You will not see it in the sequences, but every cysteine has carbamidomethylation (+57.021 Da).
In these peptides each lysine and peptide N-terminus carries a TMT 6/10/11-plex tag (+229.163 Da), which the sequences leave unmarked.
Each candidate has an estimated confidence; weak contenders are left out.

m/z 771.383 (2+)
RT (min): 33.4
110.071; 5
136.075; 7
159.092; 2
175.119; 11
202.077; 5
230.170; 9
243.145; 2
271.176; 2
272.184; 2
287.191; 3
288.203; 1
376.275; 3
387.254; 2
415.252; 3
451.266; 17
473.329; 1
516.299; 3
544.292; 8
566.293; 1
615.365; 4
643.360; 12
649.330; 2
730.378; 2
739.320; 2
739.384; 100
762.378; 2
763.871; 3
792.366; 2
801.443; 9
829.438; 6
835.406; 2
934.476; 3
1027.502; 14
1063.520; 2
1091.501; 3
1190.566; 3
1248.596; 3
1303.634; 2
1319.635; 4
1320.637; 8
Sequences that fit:
#1 GQEVWM[Oxidation]DYIR [99%]
Modifications: oxidation on M6; Monoisotopic mass: 1540.7547 Da; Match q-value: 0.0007; Measured neutral mass: 1540.751 Da; Residues the ladder does not order: none
Identified fragments: 175.119 is y1, 288.203 is y2, 451.266 is y3, 566.293 is y4, 287.191 is b1, 415.252 is b2, 544.292 is b3, 643.360 is b4, 829.438 is b5, 1091.501 is b7, 271.176 is y2-NH3, 649.330 is y5-CH4SO, 835.406 is y6-CH4SO, 934.476 is y7-CH4SO, 1063.520 is y8-CH4SO, 1027.502 is b7-CH4SO, 1190.566 is b8-CH4SO, 387.254 is a2, 516.299 is a3, 615.365 is a4, 801.443 is a5, 739.384 is p-CH4SO^2, 762.378 is p-H2O^2, 136.075 is immonium Y, 159.092 is immonium W, 230.170 is whole tag

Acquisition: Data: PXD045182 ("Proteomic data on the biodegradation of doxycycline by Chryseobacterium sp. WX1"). This sample is of Chryseobacterium sp. P567 origin. The sample: strain: WX1; material: cells; time: 24 h; medium: doxycycline degradation medium. Digestion of the proteins employed trypsin. Fragmentation by HCD; spectra measured on Orbitrap Exploris 480.